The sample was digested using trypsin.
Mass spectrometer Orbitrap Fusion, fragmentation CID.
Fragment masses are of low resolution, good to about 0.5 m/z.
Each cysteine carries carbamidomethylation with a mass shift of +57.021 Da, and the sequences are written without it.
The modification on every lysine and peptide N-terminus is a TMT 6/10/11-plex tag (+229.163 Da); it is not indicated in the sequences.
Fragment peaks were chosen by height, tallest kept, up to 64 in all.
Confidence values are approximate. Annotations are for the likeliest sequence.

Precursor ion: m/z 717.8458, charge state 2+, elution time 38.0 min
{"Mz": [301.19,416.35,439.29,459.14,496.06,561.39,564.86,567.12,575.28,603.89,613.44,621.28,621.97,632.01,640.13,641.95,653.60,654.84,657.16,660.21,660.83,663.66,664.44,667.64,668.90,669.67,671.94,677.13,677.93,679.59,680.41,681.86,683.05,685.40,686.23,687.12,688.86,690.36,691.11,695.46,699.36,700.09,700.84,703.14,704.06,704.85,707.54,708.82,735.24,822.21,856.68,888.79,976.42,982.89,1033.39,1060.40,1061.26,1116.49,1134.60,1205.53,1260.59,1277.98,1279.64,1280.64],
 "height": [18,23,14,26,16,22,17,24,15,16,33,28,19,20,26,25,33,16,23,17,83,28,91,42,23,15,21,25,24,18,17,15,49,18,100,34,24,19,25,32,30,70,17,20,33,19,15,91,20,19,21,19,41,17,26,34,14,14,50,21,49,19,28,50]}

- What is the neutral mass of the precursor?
  The value is 1433.677 Da, the product of (m/z − 1.00728) and 2.

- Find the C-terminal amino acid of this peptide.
  R (arginine).

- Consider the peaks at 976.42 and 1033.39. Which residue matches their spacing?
  The separation is 56.97, consistent with glycine (G) at residue mass 57.02.

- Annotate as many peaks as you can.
  y5 (575.28); y6 (735.24); y7 (822.21); y9 (976.42); y10 (1033.39); y11 (1134.60); b1 (301.19); b3 (459.14); b5 (613.44); b9 (1060.40); b11 (1260.59); y11-18 (1116.49); precursor-18^2+ (708.82); b9 isotope (1061.26)

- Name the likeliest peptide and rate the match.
  ATGPGSCAEAER, 99%